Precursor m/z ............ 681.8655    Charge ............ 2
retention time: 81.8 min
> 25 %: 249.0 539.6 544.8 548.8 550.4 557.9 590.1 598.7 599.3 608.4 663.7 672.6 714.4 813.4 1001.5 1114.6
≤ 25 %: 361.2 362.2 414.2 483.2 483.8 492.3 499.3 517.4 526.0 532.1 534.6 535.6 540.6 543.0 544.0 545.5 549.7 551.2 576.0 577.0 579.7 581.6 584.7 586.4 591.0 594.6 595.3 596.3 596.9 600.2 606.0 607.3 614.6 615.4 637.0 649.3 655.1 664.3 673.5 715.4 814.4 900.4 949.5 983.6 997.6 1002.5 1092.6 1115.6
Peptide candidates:
1. GRTVGSGVVSTITE (0.99)
Monoisotopic mass: 1361.7151 Da | Precursor mass error: +1.0 ppm | Bonds covered: 7 of 13 | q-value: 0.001 | Neutral mass: 1361.716 Da | Cleavage: one end was not made by the enzyme | Order taken from the database: G1-V4, G5-V8
What each peak is: b12 = 1114.6, b9 = 813.4, prec-H2O 2+ = 672.6, b13 2+ = 608.4, y2 = 249.0, b11 = 1001.5, b8 = 714.4, b12 2+ = 557.9, y6 = 649.3, b10 = 900.4, b12 isotope = 1115.6, y3 = 362.2, y10 = 949.5, b9 isotope = 814.4, b8 isotope = 715.4, b4 = 414.2, b11 isotope = 1002.5

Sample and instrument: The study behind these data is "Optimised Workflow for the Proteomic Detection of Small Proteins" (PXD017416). The proteins were cleaved with trypsin. Fragmentation by CID. MS2 resolution: low (0.5 m/z tolerance).